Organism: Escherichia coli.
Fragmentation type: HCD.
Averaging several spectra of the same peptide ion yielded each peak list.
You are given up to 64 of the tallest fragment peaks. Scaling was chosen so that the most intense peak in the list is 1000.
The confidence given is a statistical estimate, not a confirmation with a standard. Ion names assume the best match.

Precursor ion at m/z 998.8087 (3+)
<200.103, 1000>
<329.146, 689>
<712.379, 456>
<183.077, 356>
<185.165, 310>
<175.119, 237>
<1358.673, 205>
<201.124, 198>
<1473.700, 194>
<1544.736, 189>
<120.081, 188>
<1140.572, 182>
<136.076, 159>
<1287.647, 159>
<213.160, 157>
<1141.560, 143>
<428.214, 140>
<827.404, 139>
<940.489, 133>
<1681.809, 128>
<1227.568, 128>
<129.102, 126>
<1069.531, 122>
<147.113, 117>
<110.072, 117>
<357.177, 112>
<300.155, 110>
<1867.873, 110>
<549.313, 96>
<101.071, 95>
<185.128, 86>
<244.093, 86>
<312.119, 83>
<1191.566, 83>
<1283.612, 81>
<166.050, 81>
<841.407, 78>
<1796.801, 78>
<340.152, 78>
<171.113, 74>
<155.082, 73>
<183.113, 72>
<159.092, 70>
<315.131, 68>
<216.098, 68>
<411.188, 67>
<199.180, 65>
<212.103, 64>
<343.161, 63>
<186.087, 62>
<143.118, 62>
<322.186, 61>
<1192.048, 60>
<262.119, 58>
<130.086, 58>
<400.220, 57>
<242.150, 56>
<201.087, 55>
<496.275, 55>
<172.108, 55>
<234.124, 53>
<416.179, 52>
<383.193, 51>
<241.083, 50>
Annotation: 200.103 is b2 | 329.146 is b3 | 712.379 is y5 | 183.077 is b2-17 | 185.165 is internal VL-28 | 175.119 is y1 | 1358.673 is y11 | 1473.700 is y12 | 1544.736 is y13 | 120.081 is immonium F | 1140.572 is y9 | 136.076 is immonium Y | 1287.647 is y10 | 213.160 is internal VL | 1141.560 is y9 iso1 | 428.214 is b4 | 827.404 is y6 | 940.489 is y7 | 1681.809 is y14 | 1227.568 is y22^2 | 1069.531 is y8 | 110.072 is immonium H | 357.177 is internal QEV | 300.155 is internal EVA | 1867.873 is y16 | 549.313 is y4 | 101.071 is immonium Q | 185.128 is internal LA | 312.119 is b3-17 | 841.407 is y14^2 | 171.113 is internal VA | 411.188 is b4-17 | 143.118 is internal VA-28 | 322.186 is y2 | 1192.048 is y21^2 | 400.220 is a4 | 201.087 is internal AE | 172.108 is a2
Call: AQEVLATAN[Deamidated]EVADHADAFAELDYNIFR [99%]
Modifications: deamidation on N9
Calculated mass: 2993.4043 Da
Bond coverage: 19 of 26
Species: Escherichia coli
Residues whose order the peaks leave open: A1-Q2, T7-V11, A12-D13, N24-I25